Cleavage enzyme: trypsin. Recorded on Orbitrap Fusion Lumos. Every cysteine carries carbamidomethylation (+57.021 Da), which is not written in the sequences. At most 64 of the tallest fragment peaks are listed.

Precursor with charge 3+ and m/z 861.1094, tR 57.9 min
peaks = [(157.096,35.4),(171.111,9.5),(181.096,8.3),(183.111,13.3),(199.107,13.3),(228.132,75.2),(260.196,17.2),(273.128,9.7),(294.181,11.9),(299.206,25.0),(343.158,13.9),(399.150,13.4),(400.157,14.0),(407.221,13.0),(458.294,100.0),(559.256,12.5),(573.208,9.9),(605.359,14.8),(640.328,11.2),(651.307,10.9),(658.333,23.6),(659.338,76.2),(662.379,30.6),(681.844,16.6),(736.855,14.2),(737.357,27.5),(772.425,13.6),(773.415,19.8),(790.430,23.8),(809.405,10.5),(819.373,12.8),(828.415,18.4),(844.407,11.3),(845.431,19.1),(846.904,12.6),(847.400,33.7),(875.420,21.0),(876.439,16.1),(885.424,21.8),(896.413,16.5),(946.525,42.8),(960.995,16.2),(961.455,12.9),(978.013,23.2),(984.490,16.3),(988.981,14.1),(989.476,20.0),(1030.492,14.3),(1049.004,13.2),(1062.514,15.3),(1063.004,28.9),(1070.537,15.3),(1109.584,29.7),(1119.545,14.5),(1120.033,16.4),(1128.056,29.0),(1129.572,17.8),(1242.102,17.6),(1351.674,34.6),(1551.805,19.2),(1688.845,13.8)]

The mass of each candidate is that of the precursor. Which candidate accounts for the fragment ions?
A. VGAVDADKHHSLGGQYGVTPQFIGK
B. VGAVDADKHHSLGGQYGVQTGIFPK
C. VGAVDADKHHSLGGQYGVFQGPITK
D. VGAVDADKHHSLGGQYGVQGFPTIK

It is D, VGAVDADKHHSLGGQYGVQGFPTIK.

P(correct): 0.99
Ion assignments:
m/z 157.096: b(2)
m/z 171.111: int(AV)
m/z 181.096: int(PT-H2O)
m/z 199.107: int(PT)
m/z 228.132: b(3)
m/z 260.196: y(2)
m/z 294.181: y(5)-H2O++
m/z 343.158: int(GAVD)
m/z 458.294: y(4)
m/z 559.256: b(11)++
m/z 605.359: y(5)
m/z 662.379: y(6)
m/z 736.855: b(15)++
m/z 772.425: y(7)-H2O
m/z 773.415: y(7)-NH3
m/z 790.430: y(7)
m/z 846.904: b(17)++
m/z 875.420: b(9)-H2O
m/z 946.525: y(9)
m/z 988.981: b(20)++
m/z 989.476: b(20)++ 13C
m/z 1030.492: b(10)
m/z 1062.514: b(21)++
m/z 1070.537: y(20)++
m/z 1109.584: y(10)
m/z 1119.545: y(21)-NH3++
m/z 1128.056: y(21)++
m/z 1351.674: y(13)
m/z 1551.805: y(15)
m/z 1688.845: y(16)